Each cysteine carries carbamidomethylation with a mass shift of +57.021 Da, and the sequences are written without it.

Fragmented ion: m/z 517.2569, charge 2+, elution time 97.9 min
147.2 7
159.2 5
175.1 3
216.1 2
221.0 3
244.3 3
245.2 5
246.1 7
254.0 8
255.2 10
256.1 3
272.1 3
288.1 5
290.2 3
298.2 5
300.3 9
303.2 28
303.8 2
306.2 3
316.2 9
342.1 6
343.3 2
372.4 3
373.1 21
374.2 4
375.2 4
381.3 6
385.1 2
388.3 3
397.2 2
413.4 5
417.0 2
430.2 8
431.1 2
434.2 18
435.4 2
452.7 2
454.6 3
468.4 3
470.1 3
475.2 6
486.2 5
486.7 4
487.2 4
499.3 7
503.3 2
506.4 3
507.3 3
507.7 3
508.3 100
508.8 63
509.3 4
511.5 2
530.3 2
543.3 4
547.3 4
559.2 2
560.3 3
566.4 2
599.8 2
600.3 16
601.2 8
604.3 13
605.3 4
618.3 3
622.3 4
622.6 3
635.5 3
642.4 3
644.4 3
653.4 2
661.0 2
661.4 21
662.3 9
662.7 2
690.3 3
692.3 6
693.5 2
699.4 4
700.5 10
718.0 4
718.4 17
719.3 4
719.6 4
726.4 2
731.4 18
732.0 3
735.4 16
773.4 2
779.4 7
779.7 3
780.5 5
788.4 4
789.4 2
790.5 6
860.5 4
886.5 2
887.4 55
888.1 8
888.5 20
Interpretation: (+27.99)-TWGGGIMGVK [90%]
Mods: formylation on the N-terminus
Elemental formula: C46H72N12O13S
Monoisotopic mass: 1032.5063 Da
Precursor error: -6.8 ppm
Explained intensity: 51%
Bond coverage: 8 of 9
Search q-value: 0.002
Protein match: 60S ribosomal protein L7a (AB1Y20_004130, A0AB34J8A0)
Protein positions: 240-249
Species: Prymnesium parvum
Neutral mass: 1032.499 Da
Identified fragments:
m/z 147.2: y1+ +K
m/z 303.2: y3+ +GV
m/z 434.2: y4+ +M
m/z 547.3: y5+ +I
m/z 604.3: y6+ +G
m/z 661.4: y7+ +G
m/z 718.4: y8+ +G
m/z 316.2: b2+ +(+27.99)-TW
m/z 373.1: b3+ +G
m/z 430.2: b4+ +G
m/z 600.3: b6+ +GI
m/z 731.4: b7+ +M
m/z 788.4: b8+ +G
m/z 887.4: b9+ +V
m/z 530.3: y5-NH3+
m/z 298.2: b2-H2O+
m/z 288.1: a2+
m/z 508.3: parent-H2O++
m/z 374.2: b3+ M+1
m/z 431.1: b4+ M+1
m/z 435.4: y4+ M+1
m/z 601.2: b6+ M+1
m/z 605.3: y6+ M+1
m/z 662.3: y7+ M+1
m/z 719.3: y8+ M+1
m/z 789.4: b8+ M+1

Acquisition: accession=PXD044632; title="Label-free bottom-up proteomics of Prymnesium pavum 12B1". Sample from Prymnesium parvum. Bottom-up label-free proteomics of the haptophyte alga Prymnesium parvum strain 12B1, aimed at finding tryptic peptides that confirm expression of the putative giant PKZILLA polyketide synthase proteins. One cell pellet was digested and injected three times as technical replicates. Sample conditions: strain: 12B1; material: lyophilized cell pellet; extract: tryptic peptides (urea/SDS lysate). Digestion was done with trypsin. Spectra from Orbitrap Fusion, fragmentation method CID. Expect fragment mass errors of up to 0.5 m/z.